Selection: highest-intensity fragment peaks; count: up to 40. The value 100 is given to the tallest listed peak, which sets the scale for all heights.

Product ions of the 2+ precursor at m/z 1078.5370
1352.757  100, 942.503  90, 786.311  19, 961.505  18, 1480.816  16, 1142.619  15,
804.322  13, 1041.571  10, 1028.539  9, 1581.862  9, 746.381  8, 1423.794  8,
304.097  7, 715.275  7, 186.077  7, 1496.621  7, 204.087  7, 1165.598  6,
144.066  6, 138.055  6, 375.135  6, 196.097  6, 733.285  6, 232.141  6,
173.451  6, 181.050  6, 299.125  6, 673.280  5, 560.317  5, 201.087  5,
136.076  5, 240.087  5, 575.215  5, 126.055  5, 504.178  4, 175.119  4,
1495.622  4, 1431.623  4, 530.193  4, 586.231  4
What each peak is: y1 +R 175.119, y2 +G 232.141, y11 1142.619, y13 +PI 1352.757, y14 +A 1423.794, y15 +G 1480.816, y16 +T 1581.862, b3 +GMD 304.097, b4 +A 375.135, b5 +E 504.178, b6 +A 575.215, b8 +TG 733.285, b9 +A 804.322, b8-H2O 715.275, b9-H2O 786.311, AE internal 201.087
Peptide call: GMDAEATGAPISVPVGEQTLGR
Conf.: 0.90
Not ruled out: none
Modifications: none; Elemental formula: C90H150N26O33S; Calculated monoisotopic mass: 2155.0579 Da; Mass error: +0.7 ppm; Matched intensity: 49%; Cleavages seen: 10 of 21; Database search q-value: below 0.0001; Observed mass: 2155.059 Da

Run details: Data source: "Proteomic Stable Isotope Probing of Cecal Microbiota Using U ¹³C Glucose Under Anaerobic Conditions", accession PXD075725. Recorded for this sample: organism: mouse cecal microbiota; treatment: 100% U-13C glucose labelling; medium: deoxygenated M9 medium with 0.3 g/L sodium thioglycolate; setting: anaerobic incubation. Digestion protease: trypsin. Spectra from Orbitrap Fusion Lumos, fragmentation method HCD.